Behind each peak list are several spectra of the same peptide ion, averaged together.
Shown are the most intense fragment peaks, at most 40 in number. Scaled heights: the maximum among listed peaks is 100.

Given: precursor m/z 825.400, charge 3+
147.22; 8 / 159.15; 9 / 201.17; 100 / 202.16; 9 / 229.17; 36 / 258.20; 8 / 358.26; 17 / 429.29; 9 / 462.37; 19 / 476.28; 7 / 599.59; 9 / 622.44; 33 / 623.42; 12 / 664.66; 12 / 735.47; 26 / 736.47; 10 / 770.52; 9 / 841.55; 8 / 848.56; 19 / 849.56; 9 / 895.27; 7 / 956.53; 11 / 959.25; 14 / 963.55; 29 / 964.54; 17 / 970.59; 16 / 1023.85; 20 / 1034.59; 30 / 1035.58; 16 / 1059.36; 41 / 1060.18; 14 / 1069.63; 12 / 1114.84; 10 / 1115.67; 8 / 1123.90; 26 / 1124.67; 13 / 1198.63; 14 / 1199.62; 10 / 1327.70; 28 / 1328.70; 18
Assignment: DLEAEQNRIEEIADLLC[+57.0215]WEK, 0.99
Theoretical neutral mass: 2473.1795 Da
Bonds covered: 16 of 19
Marked peaks: y1 147.22, immonium W 159.15, a2 201.17, b2 229.17, y2-H2O 258.20, b3 358.26, b4 429.29, y3 462.37, y4 622.44, y4 isotope 623.42, b11++ 664.66, y5 735.47, y5 isotope 736.47, y6 848.56, y6 isotope 849.56, y14++ 895.27, b8 956.53, y15++ 959.25, y7 963.55, y7 isotope 964.54, y16++ 1023.85, y8 1034.59, y8 isotope 1035.58, y17++ 1059.36, b9 1069.63, y18-H2O++ 1114.84, y18++ 1123.90, b10 1198.63, b10 isotope 1199.62, b11 1327.70, b11 isotope 1328.70

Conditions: Organism: Zea mays. Which fragmentation method? HCD. The fragment scans are low resolution (about ±0.5 m/z).